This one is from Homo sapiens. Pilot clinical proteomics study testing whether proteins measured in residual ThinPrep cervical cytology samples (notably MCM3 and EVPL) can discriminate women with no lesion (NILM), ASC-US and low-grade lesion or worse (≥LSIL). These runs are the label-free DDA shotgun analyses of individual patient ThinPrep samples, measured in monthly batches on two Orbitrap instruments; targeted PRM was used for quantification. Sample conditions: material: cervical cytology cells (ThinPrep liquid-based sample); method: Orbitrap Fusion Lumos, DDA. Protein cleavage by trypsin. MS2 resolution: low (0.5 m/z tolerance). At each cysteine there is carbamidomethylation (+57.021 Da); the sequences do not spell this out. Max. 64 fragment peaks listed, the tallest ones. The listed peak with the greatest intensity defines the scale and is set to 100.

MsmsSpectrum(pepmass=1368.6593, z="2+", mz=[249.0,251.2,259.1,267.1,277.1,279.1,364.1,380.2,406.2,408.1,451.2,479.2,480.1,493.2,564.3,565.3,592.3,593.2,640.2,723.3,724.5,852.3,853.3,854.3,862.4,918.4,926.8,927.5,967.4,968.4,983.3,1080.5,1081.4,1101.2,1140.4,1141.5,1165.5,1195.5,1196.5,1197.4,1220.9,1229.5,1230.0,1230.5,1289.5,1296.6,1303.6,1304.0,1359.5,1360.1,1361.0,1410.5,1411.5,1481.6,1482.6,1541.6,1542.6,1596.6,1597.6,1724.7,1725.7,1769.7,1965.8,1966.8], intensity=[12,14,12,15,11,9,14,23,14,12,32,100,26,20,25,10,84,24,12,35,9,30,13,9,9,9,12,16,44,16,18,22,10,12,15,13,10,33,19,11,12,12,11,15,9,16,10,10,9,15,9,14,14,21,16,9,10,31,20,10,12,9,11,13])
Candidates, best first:
- VIEHIMEDLDTNADKQLSFEEFI 99%
Mods: none
Share of listed intensity explained: 70%
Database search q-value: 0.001
From protein: Protein S100-A9 (S100A9, P06702)
Peptide ends: one end was not made by the enzyme
Order taken from the database: V1-H4, S18-E20, F22-I23
Peaks accounted for: b4 at 479.2 | b5 at 592.3 | b8 at 967.4 | b6 at 723.3 | b10 at 1195.5 | a4 at 451.2 | b14 at 1596.6 | b7 at 852.3 | b4 isotope at 480.1 | a5 at 564.3 | b5 isotope at 593.2 | b9 at 1080.5 | b13 at 1481.6 | b14 isotope at 1597.6 | b10 isotope at 1196.5 | b11 at 1296.6 | b13 isotope at 1482.6 | b8 isotope at 968.4 | y9 at 1140.4 | b12 isotope at 1411.5 | b12 at 1410.5 | b7 isotope at 853.3 | y9 isotope at 1141.5 | b17 isotope at 1966.8 | y3 at 408.1 | b21^2 at 1229.5 | b15 isotope at 1725.7 | b16^2 at 926.8 | b17 at 1965.8 | b15 at 1724.7 | b9 isotope at 1081.4 | y13 isotope at 1542.6 | y15 at 1769.7 | b6 isotope at 724.5 | y2 at 279.1 | y13 at 1541.6 | p-18^2 at 1359.5